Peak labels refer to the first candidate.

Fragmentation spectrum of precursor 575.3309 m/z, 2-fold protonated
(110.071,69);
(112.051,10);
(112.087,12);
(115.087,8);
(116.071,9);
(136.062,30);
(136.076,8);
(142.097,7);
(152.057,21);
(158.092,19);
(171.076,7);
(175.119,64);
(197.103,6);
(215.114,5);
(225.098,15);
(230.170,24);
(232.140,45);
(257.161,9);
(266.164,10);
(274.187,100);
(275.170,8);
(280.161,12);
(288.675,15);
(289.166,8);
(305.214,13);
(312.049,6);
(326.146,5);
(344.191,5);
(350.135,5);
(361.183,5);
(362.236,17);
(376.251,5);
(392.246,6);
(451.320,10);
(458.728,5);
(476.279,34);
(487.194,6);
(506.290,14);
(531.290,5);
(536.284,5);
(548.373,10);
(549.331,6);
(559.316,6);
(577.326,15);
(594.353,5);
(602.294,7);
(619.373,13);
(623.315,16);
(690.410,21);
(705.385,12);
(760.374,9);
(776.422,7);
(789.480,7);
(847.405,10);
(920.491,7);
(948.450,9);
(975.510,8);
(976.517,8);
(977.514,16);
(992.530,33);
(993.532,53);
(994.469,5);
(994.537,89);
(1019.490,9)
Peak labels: y1 +R at 175.119, y2 +G at 232.140, y3 +E at 361.183, y5 +AV at 531.290, b1 +[+304.2071]-S at 392.246, b2 +N at 506.290, b3 +I at 619.373, b4 +A at 690.410, b5 +V at 789.480, y1-17 at 158.092, y2-17 at 215.114, R-17 immonium at 112.087, cleaved tag at 305.214
What it could be:
- [+304.2071]-SNIAVEGR, 99%
Elemental formula: C42[13C]7H85N13[15N]2O16
Calculated monoisotopic mass: 1148.6474 Da
Error: -0.2 ppm
Bonds covered: 7 of 7
Source protein: DENN domain-containing protein 1A (DENND1A, Q8TEH3)
Location: 510-517
Taxon: Homo sapiens
Observed mass: 1148.647 Da
Residues whose order the peaks leave open: none

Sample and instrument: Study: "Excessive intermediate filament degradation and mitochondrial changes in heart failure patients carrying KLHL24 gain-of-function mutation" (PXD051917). The origin of the sample is Homo sapiens. Enzymatic digestion was performed using trypsin. The measurements used Orbitrap Exploris 480 as the mass spectrometer and HCD for fragmentation.